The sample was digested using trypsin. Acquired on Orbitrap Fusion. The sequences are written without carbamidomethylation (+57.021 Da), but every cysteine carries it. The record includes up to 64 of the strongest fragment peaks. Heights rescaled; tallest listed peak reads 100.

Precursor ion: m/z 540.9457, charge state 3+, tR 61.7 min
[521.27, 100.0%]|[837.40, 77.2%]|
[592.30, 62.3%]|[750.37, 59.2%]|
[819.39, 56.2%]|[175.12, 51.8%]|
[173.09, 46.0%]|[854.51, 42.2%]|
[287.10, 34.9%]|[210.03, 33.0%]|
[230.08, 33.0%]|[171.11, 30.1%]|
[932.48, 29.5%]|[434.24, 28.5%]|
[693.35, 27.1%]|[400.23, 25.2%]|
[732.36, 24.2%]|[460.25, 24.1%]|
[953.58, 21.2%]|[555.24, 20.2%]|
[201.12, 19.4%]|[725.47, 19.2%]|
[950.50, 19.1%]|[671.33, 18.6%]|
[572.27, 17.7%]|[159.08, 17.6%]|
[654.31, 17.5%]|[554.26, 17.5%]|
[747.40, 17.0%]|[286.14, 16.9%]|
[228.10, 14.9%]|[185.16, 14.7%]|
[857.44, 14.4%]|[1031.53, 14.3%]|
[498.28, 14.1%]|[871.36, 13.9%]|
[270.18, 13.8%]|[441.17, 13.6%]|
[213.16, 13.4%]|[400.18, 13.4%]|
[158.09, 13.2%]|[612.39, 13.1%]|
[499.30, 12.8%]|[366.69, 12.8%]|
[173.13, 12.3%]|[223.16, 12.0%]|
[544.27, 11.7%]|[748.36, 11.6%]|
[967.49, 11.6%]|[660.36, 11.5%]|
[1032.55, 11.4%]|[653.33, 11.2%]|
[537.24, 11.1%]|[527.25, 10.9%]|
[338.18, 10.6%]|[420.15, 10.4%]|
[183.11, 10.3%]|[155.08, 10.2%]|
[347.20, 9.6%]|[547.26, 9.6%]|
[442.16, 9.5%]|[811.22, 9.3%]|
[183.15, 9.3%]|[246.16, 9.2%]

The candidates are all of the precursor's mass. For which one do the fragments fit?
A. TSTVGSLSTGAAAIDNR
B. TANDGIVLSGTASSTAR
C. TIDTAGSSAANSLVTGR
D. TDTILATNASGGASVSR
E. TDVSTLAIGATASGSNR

B, peptide TANDGIVLSGTASSTAR.

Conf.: very strong
Fragment assignments:
m/z 155.08: b2-18
m/z 158.09: y1-17
m/z 159.08: int GT
m/z 171.11: int GI
m/z 173.09: b2
m/z 173.13: int LS-28
m/z 175.12: y1
m/z 183.11: int LS-18
m/z 185.16: int IV-28
m/z 201.12: int LS
m/z 213.16: int IV
m/z 230.08: int ND
m/z 246.16: y2
m/z 270.18: int GIV
m/z 286.14: int DGI
m/z 287.10: int NDG
m/z 338.18: y7-18^2
m/z 347.20: y3
m/z 366.69: y8-18^2
m/z 400.18: int NDGI
m/z 434.24: y4
m/z 441.17: b5-18
m/z 442.16: b5-17
m/z 521.27: y5
m/z 544.27: a6
m/z 554.26: b6-18
m/z 555.24: b6-17
m/z 572.27: b6
m/z 592.30: y6
m/z 653.33: b7-18
m/z 654.31: b7-17
m/z 671.33: b7
m/z 693.35: y7
m/z 732.36: y8-18
m/z 750.37: y8
m/z 819.39: y9-18
m/z 837.40: y9
m/z 932.48: y10-18
m/z 950.50: y10